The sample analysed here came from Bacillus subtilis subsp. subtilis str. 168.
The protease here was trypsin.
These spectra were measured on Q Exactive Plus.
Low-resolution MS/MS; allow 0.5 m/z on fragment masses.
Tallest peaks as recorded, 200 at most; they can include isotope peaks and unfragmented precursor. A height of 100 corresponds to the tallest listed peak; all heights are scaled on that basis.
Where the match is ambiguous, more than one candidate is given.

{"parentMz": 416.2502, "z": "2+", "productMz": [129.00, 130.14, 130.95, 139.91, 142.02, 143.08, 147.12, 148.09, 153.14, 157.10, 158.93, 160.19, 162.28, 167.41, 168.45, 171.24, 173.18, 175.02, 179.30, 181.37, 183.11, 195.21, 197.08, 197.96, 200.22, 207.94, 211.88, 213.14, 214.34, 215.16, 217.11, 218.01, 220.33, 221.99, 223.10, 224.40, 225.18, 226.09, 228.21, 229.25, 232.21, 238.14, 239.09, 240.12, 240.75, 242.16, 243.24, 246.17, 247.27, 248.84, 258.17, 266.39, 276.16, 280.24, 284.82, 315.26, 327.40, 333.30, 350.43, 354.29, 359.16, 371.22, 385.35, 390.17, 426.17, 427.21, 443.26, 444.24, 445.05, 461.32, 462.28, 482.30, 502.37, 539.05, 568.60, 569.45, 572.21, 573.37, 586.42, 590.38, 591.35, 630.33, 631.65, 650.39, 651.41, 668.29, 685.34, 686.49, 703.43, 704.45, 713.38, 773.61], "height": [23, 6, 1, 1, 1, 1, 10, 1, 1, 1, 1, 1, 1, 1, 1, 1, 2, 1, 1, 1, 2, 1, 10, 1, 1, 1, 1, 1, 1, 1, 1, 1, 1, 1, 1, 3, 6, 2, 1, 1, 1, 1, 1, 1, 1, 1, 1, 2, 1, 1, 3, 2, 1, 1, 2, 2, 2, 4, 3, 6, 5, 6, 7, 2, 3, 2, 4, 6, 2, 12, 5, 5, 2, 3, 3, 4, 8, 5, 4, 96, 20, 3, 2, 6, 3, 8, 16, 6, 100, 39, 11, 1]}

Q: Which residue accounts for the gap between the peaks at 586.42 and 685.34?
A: The spacing comes out at 98.92. That corresponds to valine (V), residue mass 99.07.

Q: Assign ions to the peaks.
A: y1-18 at 129.00, y1 at 147.12, b2-17 at 225.18, y3-18 at 315.26, y3 at 333.30, b3-17 at 354.29, b3 at 371.22, y4-18 at 443.26, y4-17 at 444.24, y4-17 13C at 445.05, y4 at 461.32, b4-17 at 482.30, b5 at 586.42, y5 at 590.38, y5 13C at 591.35, b6-17 at 668.29, b6 at 685.34, y6 at 703.43, y6 13C at 704.45

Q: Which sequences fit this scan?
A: KIEQSVK
Certainty: confident, 99%
Close rivals: none close